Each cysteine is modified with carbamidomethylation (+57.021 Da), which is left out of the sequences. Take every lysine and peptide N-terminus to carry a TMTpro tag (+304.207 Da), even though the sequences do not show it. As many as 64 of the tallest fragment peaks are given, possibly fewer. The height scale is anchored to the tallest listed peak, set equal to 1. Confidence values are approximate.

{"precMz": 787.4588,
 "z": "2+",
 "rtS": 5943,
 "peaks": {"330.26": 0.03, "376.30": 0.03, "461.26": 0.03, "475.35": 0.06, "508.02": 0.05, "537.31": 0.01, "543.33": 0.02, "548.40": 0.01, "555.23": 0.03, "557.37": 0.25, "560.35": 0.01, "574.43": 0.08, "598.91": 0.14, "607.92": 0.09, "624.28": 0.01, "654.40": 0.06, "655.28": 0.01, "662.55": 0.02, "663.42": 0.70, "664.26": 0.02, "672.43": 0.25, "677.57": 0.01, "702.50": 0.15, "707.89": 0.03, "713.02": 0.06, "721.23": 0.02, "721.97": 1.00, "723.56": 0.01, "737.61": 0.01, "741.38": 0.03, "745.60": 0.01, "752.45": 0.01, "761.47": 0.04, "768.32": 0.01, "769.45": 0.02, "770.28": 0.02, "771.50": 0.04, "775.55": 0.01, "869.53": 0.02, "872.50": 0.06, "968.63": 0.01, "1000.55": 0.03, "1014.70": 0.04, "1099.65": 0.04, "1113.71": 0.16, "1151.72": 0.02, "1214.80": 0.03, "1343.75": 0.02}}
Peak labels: 461.26 (y4), 560.35 (y5 +V), 872.50 (y8 +SPQ), 1000.55 (y9 +Q), 1099.65 (y10 +V), 376.30 (b1 +A), 475.35 (b2 +V), 574.43 (b3 +V), 702.50 (b4 +Q), 1014.70 (b7 +SPQ), 1113.71 (b8 +V), 1214.80 (b9 +T), 1343.75 (b10 +E), 557.37 (b3-NH3), 771.50 (b5-H2O), 761.47 (a5)
Hits:
1) AVVQSPQVTEVL (prob. 99%)
Chemical formula: C64[13C]7H121N15[15N]2O22 | Mass error: -1.1 ppm | Protein: MAP7 domain-containing protein 1 (MAP7D1, Q3KQU3) | Protein positions: 830-841 | Precursor neutral mass: 1572.903 Da

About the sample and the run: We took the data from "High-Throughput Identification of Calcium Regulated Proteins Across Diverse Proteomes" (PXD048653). Origin (species): Homo sapiens. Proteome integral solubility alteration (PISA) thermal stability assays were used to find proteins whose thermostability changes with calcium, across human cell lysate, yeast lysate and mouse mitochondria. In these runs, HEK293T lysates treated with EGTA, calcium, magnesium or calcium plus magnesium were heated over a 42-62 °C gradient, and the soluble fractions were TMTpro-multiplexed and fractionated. Sample details: strain: HEK293T; material: cell lysate, soluble fraction after heating; treatment: thermal gradient 42-62 °C (PISA); fraction: 2. Proteolytic enzyme: trypsin. Precursors were fragmented using CID; instrument: Orbitrap Eclipse. Low-resolution MS/MS; allow 0.5 m/z on fragment masses.